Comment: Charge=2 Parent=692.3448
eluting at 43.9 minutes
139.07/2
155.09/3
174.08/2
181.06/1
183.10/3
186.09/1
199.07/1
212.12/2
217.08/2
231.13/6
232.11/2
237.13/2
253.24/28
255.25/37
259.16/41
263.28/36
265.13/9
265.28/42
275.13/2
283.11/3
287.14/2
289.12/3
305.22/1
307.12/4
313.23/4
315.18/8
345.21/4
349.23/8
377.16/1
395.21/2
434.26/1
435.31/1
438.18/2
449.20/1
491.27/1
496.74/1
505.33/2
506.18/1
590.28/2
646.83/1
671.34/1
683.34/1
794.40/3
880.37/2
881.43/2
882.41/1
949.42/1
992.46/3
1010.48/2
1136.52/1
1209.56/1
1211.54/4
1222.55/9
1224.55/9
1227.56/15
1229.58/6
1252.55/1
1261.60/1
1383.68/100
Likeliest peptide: [+304.2071]-SLC[+57.0215]ESEQAR (high, 90%)
PTMs: a TMTpro tag on the N-terminus and carbamidomethylation on C3 | Chemical formula: C49[13C]7H95N15[15N]2O21S | Intensity explained: 27% | Backbone bonds with an ion: 6 of 8 | Observed mass: 1382.675 Da | Stretches of unproven order: C3-E4, Q7-A8
Explained peaks: y5 590.28; y8 992.46; b2 505.33; b4 794.40; b5 881.43; b6 1010.48; b8 1209.56; y5-17(2+) 287.14; parent-18(2+) 683.34; parent 1383.68

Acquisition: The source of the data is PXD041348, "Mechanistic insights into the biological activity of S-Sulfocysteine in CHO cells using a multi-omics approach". The sample is from Cricetulus griseus. Sample conditions: run type: fraction series; strain: CHO-K1 GS; material: cells; extract: tryptic peptides, high pH reversed-phase fraction; fraction: fraction 1. Digestion of the proteins employed trypsin. Analysis was carried out on timsTOF Pro.